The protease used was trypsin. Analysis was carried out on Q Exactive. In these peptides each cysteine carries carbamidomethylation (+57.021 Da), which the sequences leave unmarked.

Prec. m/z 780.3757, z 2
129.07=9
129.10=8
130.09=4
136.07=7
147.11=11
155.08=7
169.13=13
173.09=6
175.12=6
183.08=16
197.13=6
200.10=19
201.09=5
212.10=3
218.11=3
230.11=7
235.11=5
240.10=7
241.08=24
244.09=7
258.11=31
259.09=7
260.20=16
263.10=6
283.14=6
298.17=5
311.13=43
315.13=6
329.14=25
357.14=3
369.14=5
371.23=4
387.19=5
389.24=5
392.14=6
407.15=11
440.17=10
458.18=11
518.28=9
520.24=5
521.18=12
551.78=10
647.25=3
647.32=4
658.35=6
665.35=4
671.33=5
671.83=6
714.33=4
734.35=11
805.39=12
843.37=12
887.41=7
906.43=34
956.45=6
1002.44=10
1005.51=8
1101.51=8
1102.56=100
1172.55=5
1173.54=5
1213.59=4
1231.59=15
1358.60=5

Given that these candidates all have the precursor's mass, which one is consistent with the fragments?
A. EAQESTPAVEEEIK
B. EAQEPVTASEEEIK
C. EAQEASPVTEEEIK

Choice B (EAQEPVTASEEEIK).

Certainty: 0.99
Assignments:
147.11 y1
260.20 y2
389.24 y3
518.28 y4
647.32 y5
734.35 y6
805.39 y7
906.43 y8
1005.51 y9
1102.56 y10
551.78 y10++
1231.59 y11
201.09 b2
329.14 b3
458.18 b4
129.10 y1-H2O
130.09 y1-NH3
371.23 y3-H2O
1213.59 y11-H2O
671.33 y12-H2O++
183.08 b2-H2O
311.13 b3-H2O
440.17 b4-H2O
173.09 a2
169.13 internal PV-CO
197.13 internal PV
200.10 internal AQ
230.11 internal QE-CO
240.10 internal QE-H2O
241.08 internal EE-H2O
258.11 internal QE
259.09 internal EE
298.17 internal PVT
671.83 y12-H2O++ 13C